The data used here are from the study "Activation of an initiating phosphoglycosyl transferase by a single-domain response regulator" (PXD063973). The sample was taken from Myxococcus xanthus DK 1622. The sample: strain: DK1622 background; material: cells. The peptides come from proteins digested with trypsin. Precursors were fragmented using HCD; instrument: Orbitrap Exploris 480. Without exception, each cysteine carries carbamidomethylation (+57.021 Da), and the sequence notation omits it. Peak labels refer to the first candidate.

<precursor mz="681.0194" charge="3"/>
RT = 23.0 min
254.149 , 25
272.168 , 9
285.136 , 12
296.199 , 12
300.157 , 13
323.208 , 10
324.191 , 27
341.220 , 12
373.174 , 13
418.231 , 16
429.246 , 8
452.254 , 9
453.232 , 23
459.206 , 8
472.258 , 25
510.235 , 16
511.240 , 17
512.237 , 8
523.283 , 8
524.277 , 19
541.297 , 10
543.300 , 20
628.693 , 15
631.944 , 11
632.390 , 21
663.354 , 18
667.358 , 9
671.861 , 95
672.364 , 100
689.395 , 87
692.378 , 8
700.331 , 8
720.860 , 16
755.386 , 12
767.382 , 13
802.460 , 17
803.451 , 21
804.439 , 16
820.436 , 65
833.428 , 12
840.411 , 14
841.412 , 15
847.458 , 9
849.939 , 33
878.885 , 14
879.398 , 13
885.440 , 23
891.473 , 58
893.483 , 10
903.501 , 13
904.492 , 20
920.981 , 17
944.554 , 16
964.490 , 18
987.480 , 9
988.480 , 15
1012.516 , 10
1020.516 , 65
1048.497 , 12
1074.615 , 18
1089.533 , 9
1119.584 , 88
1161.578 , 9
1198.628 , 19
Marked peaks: y4 472.258 | y5 +A 543.300 | y7 +PD 755.386 | y9 +EK 1012.516 | y11 +SV 1198.628 | y17(2+) 849.939 | y18(2+) +A 885.440 | y19(2+) +A 920.981 | y20(2+) +S 964.490 | b3 +LSA 272.168 | b15(2+) 692.378 | y17-17(2+) 841.412 | b3-18 254.149
First choice: LSAAGGMAAISVEKPDAPPMK, probability 0.99
Formula: C88H149N23O28S2; Calculated monoisotopic mass: 2040.0384 Da; Matched intensity: 17%; Backbone bonds with an ion: 10 of 20; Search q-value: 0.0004; Stretches of unproven order: G5-I10, S11-V12, E13-K14, P18-K21